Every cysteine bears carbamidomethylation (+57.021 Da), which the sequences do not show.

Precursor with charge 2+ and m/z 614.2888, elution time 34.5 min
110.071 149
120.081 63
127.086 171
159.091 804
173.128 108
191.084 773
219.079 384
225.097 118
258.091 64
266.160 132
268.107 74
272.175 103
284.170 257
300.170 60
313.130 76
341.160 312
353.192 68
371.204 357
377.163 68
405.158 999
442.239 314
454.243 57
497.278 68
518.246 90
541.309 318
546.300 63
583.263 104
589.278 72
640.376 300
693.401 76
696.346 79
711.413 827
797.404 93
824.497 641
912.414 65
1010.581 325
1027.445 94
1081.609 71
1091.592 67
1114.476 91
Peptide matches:
1) LSDDTLFTCR, 90%
Mods: only the fixed ones
Chemical formula: C51H82N14O19S
Matched intensity: 7%
Bonds covered: 5 of 9
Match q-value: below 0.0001
Explained peaks: 173.128 [a2]; 583.263 [y4]; 1027.445 [y8]; 1114.476 [y9]; 696.346 [y5]; 912.414 [y7]; 120.081 [immonium F]

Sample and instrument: The proteins were cleaved with trypsin. Instrument: Q Exactive, HCD.